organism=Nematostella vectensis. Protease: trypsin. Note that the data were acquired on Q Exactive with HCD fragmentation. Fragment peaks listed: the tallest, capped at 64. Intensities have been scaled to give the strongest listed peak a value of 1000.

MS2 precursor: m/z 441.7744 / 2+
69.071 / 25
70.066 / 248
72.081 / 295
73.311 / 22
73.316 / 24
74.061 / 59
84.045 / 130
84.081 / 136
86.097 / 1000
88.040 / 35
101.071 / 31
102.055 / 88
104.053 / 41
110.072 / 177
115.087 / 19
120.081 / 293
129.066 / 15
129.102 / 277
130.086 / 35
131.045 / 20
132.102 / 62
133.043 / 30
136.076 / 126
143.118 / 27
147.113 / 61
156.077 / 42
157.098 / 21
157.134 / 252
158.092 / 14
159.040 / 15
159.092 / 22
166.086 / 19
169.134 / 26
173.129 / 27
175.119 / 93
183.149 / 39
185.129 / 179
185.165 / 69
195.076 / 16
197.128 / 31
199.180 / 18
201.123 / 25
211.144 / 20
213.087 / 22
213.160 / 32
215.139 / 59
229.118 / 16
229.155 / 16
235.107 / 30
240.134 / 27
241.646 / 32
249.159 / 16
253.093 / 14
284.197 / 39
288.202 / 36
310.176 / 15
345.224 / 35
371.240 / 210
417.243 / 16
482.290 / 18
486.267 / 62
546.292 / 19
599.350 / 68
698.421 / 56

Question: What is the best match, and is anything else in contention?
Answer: ALVLDPVR
Estimated confidence: probable, 95%

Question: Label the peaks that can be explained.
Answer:
175.119 y(1)
371.240 y(3)
486.267 y(4)
599.350 y(5)
698.421 y(6)
185.129 b(2)
284.197 b(3)
158.092 y(1)-NH3
157.134 a(2)
169.134 internal-PV-CO
185.165 internal-LV-CO
197.128 internal-PV
201.123 internal-LD-CO
213.087 internal-DP
213.160 internal-LV
229.118 internal-LD
70.066 immonium P
72.081 immonium V
86.097 immonium L/I
88.040 immonium D

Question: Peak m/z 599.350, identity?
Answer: The m/z 599.350 peak is y(5), meaning the last 5 residues (LDPVR), charge 1+.